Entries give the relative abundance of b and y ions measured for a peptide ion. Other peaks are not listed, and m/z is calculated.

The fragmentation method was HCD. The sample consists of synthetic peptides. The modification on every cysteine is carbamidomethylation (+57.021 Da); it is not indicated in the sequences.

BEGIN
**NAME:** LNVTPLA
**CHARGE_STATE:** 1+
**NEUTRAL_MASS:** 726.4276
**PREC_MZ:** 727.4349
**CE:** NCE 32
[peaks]
(203.139 8%) <y(2)>
(228.134 60%) <b(2)>
(300.192 100%) <y(3)>
(327.203 30%) <b(3)>
(401.239 19%) <y(4)>
(428.250 22%) <b(4)>
END

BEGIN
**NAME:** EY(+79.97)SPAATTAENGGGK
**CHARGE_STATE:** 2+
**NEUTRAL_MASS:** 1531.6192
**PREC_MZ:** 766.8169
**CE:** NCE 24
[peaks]
(204.134 2%) <y(2)>
(318.177 9%) <y(4)>
(373.080 30%) <b(2)>
(432.220 11%) <y(5)>
(460.112 61%) <b(3)>
(537.265 31%) <y(12)^2+>
(561.263 15%) <y(6)>
(580.781 26%) <y(13)^2+>
(628.201 22%) <b(5)>
(632.300 26%) <y(7)>
(699.239 28%) <b(6)>
(733.348 56%) <y(8)>
(800.286 11%) <b(7)>
(834.395 100%) <y(9)>
(905.432 76%) <y(10)>
(976.469 10%) <y(11)>
(1073.522 95%) <y(12)>
(1160.554 29%) <y(13)>
END

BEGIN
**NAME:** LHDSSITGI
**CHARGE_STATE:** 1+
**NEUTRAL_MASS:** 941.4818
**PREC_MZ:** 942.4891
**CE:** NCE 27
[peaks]
(251.150 53%) <b(2)>
(366.177 50%) <b(3)>
(453.209 51%) <b(4)>
(540.241 72%) <b(5)>
(653.325 100%) <b(6)>
(754.373 88%) <b(7)>
(811.394 47%) <b(8)>
(829.405 40%) <y(8)>
END

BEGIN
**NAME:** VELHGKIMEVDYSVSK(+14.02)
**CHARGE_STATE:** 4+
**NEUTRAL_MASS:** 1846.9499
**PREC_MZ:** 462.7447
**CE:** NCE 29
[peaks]
(161.128 21%) <y(1)>
(217.634 6%) <y(4)^2+>
(229.118 21%) <b(2)>
(248.160 88%) <y(2)>
(299.166 2%) <y(5)^2+>
(342.202 2%) <b(3)>
(347.229 70%) <y(3)>
(417.885 7%) <b(11)^3+>
(434.261 100%) <y(4)>
(454.755 2%) <b(8)^2+>
(479.261 8%) <b(4)>
(519.276 25%) <b(9)^2+>
(568.810 15%) <b(10)^2+>
(597.324 43%) <y(5)>
(626.324 72%) <b(11)^2+>
(664.378 8%) <b(6)>
(685.355 5%) <y(12)^2+>
(707.855 7%) <b(12)^2+>
(712.351 26%) <y(6)>
(777.462 7%) <b(7)>
(811.420 6%) <y(7)>
(908.502 3%) <b(8)>
(1037.545 6%) <b(9)>
(1251.640 2%) <b(11)>
END

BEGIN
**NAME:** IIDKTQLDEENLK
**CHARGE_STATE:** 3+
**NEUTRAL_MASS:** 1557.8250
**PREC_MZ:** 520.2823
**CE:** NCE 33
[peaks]
(147.113 42%) <y(1)>
(227.175 23%) <b(2)>
(260.197 14%) <y(2)>
(374.240 15%) <y(3)>
(503.282 13%) <y(4)>
(545.275 2%) <y(9)^2+>
(571.345 2%) <b(5)>
(609.322 42%) <y(10)^2+>
(632.325 27%) <y(5)>
(650.325 2%) <b(11)^2+>
(666.836 100%) <y(11)^2+>
(699.404 10%) <b(6)>
(723.378 65%) <y(12)^2+>
(747.352 48%) <y(6)>
(860.436 35%) <y(7)>
(988.495 23%) <y(8)>
(1089.542 48%) <y(9)>
(1217.637 2%) <y(10)>
(1299.643 2%) <b(11)>
(1332.664 2%) <y(11)>
END

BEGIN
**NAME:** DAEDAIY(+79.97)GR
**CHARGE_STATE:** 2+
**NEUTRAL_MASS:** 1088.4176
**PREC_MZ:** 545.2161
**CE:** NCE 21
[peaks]
(175.119 2%) <y(1)>
(187.071 45%) <b(2)>
(232.140 15%) <y(2)>
(294.631 3%) <y(4)^2+>
(316.114 44%) <b(3)>
(330.149 4%) <y(5)^2+>
(387.663 1%) <y(6)^2+>
(431.141 28%) <b(4)>
(452.184 42%) <y(7)^2+>
(475.170 100%) <y(3)>
(487.703 6%) <y(8)^2+>
(502.178 52%) <b(5)>
(588.254 80%) <y(4)>
(615.262 21%) <b(6)>
(659.291 57%) <y(5)>
(774.318 84%) <y(6)>
(858.292 6%) <b(7)>
(903.361 23%) <y(7)>
END

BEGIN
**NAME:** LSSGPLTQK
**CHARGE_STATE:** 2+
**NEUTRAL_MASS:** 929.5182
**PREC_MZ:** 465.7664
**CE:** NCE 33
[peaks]
(147.113 25%) <y(1)>
(201.123 41%) <b(2)>
(275.171 23%) <y(2)>
(293.682 27%) <y(5)^2+>
(322.192 4%) <y(6)^2+>
(345.177 2%) <b(4)>
(376.219 58%) <y(3)>
(409.224 1%) <y(8)^2+>
(442.230 3%) <b(5)>
(489.303 13%) <y(4)>
(586.356 46%) <y(5)>
(643.377 49%) <y(6)>
(730.409 100%) <y(7)>
(817.441 93%) <y(8)>
END

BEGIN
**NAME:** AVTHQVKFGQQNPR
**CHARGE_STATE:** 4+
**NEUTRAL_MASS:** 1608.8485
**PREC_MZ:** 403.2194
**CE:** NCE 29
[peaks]
(136.589 2%) <y(2)^2+>
(171.113 21%) <b(2)>
(175.119 34%) <y(1)>
(272.172 100%) <y(2)>
(386.215 29%) <y(3)>
(446.902 33%) <b(12)^3+>
(480.588 25%) <y(12)^3+>
(487.762 12%) <y(8)^2+>
(513.611 4%) <y(13)^3+>
(514.273 25%) <y(4)>
(537.278 16%) <b(5)>
(601.325 21%) <y(10)^2+>
(636.346 13%) <b(6)>
(642.332 4%) <y(5)>
(669.855 5%) <y(11)^2+>
(699.353 18%) <y(6)>
(846.422 23%) <y(7)>
(974.517 5%) <y(8)>
END

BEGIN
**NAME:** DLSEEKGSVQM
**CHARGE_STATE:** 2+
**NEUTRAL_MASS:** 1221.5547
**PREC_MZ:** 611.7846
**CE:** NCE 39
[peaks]
(150.058 100%) <y(1)>
(229.118 87%) <b(2)>
(278.117 20%) <y(2)>
(316.150 20%) <b(3)>
(445.193 10%) <b(4)>
(521.239 2%) <y(5)>
(574.235 13%) <b(5)>
(649.334 22%) <y(6)>
(702.330 5%) <b(6)>
(759.352 14%) <b(7)>
(778.376 11%) <y(7)>
(846.384 34%) <b(8)>
(907.419 5%) <y(8)>
(945.452 6%) <b(9)>
(994.451 18%) <y(9)>
(1073.511 2%) <b(10)>
END

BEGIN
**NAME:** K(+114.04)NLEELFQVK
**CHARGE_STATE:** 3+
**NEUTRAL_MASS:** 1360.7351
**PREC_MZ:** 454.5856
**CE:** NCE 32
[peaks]
(147.113 15%) <y(1)>
(235.640 1%) <b(3)^2+>
(246.181 33%) <y(2)>
(261.158 11%) <y(4)^2+>
(300.161 10%) <b(4)^2+>
(317.700 5%) <y(5)^2+>
(357.188 29%) <b(2)>
(374.240 24%) <y(3)>
(470.272 60%) <b(3)>
(521.308 100%) <y(4)>
(599.315 24%) <b(4)>
(634.392 51%) <y(5)>
(728.357 30%) <b(5)>
(763.435 57%) <y(6)>
(841.441 6%) <b(6)>
(892.477 18%) <y(7)>
END

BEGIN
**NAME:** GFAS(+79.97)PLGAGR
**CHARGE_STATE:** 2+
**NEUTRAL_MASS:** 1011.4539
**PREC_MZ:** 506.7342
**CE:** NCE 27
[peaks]
(175.119 4%) <y(1)>
(205.097 52%) <b(2)>
(232.140 9%) <y(2)>
(276.134 9%) <b(3)>
(285.672 14%) <y(6)^2+>
(303.178 8%) <y(3)>
(360.199 45%) <y(4)>
(369.171 2%) <y(7)^2+>
(404.689 9%) <y(8)^2+>
(443.133 3%) <b(4)>
(473.283 17%) <y(5)>
(478.223 8%) <y(9)^2+>
(570.336 100%) <y(6)>
(737.334 22%) <y(7)>
(808.371 22%) <y(8)>
END